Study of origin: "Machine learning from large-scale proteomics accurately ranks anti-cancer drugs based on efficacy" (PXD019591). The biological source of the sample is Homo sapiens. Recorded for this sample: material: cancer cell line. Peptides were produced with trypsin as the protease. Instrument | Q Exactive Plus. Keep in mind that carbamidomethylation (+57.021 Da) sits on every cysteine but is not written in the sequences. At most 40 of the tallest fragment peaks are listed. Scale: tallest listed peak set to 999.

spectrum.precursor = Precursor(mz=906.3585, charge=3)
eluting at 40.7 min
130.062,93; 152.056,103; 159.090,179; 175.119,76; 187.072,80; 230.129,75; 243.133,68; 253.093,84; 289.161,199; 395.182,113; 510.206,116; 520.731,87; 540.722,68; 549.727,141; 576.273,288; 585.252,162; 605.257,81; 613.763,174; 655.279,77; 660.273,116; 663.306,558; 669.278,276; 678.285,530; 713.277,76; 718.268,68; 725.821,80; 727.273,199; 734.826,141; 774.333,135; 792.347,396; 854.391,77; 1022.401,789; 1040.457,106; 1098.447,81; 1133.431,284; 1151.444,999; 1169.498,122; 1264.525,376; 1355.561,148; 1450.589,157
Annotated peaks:
mz,ion
175.119,y1
289.161,y2
576.273,y5
663.306,y6
792.347,y7
1022.401,y9
1151.444,y10
1264.525,y11
1450.589,y13
395.182,b3
510.206,b4
727.273,b12++
774.333,y7-H2O
1133.431,y10-H2O
854.391,b7-H3PO4
1040.457,b9-H3PO4
520.731,b9-H3PO4++
1169.498,b10-H3PO4
585.252,b10-H3PO4++
613.763,b11-H3PO4++
1355.561,b12-H3PO4
678.285,b12-H3PO4++
718.268,b12-H2O++
734.826,b13-H3PO4++
230.129,a2
187.072,GE internal
243.133,EI internal
253.093,HD internal
159.090,imm W
ID: WAHDKFS[Phospho]GEEGEIEDDESGTENR 99%
Modifications: phosphorylation on S7
Monoisotopic mass: 2716.0562 Da
Precursor error: -0.9 ppm
Intensity explained: 85%
Backbone bonds with an ion: 11 of 22
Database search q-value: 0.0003
Protein: Thyroid hormone receptor-associated protein 3 (THRAP3, Q9Y2W1)
Species: Homo sapiens
Precursor neutral mass: 2716.054 Da